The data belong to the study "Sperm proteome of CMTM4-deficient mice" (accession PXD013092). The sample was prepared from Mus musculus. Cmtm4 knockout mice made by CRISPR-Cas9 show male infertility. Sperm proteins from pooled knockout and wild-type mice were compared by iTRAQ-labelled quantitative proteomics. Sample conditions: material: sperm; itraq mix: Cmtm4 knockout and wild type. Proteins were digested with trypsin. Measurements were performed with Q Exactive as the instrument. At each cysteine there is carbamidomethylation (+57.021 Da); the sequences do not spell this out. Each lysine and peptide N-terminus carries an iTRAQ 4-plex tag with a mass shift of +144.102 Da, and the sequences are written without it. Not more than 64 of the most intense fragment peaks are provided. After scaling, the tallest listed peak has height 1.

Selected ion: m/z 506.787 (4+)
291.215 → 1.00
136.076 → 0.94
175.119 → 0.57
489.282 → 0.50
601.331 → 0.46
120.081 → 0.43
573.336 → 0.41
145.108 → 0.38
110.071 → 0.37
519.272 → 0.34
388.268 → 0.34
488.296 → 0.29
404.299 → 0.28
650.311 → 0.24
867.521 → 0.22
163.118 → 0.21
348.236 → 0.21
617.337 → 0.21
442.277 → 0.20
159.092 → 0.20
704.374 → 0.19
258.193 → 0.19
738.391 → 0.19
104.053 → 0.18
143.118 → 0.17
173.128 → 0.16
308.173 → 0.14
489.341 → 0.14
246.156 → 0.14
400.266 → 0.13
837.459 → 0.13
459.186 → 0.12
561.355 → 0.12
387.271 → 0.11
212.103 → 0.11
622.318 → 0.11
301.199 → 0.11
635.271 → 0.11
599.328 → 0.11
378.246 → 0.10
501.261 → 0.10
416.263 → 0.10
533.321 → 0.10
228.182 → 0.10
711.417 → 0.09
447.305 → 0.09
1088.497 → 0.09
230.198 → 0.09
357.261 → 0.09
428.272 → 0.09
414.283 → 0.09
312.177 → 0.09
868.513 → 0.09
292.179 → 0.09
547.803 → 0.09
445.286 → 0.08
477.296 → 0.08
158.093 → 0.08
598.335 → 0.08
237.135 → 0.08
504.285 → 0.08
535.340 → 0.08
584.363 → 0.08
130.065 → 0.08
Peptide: TGIGSGLSLSGIVHPELSR
Estimated probability: 0.99
Mods: only the fixed ones | Elemental formula: C85[13C]3H150N25[15N]O28 | Calculated mass: 2023.1184 Da | Backbone bonds with an ion: 8 of 18 | Source protein: Very long-chain specific acyl-CoA dehydrogenase, mitochondrial (Acadvl, P50544) | Taxon: Mus musculus | Residues whose order the peaks leave open: G2-I3, G4-G6, L7-L9, S10-I12, P15-S18
Annotated peaks:
175.119 → y1
601.331 → y5
738.391 → y6
837.459 → y7
547.803 → y10^2+
246.156 → b1
416.263 → b3
617.337 → b6
158.093 → y1-NH3
599.328 → b6-H2O
388.268 → a3
110.071 → immonium H
145.108 → intact tag